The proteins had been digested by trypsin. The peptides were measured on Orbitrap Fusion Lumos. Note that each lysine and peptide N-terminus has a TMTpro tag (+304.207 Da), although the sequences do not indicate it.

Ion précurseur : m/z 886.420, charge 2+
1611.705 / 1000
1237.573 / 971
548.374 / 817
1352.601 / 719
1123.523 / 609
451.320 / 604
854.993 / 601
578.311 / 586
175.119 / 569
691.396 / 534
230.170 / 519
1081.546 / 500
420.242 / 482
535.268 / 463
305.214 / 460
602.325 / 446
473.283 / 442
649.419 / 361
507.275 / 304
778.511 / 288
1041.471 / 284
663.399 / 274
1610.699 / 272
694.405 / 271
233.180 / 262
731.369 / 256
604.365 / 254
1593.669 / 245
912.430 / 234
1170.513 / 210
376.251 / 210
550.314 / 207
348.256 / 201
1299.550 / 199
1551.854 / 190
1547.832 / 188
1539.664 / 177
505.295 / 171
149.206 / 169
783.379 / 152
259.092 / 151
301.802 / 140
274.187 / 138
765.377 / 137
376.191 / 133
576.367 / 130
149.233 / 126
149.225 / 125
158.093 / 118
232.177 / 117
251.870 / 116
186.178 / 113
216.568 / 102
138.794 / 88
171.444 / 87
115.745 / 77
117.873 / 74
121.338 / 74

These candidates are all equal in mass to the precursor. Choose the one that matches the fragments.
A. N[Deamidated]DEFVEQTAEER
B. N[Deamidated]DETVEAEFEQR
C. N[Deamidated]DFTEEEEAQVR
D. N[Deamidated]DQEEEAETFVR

The answer is N[Deamidated]DFTEEEEAQVR, option C.

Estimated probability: 0.99
Peak annotations: 1237.573 = y10; 1352.601 = y11; 175.119 = y1; 420.242 = b1; 535.268 = b2; 305.214 = tag ion; 602.325 = y5; 473.283 = y4; 507.275 = a2; 1041.471 = b6; 731.369 = y6; 912.430 = b5; 1170.513 = b7; 1299.550 = b8; 783.379 = b4; 274.187 = y2; 765.377 = b4-H2O; 158.093 = y1-NH3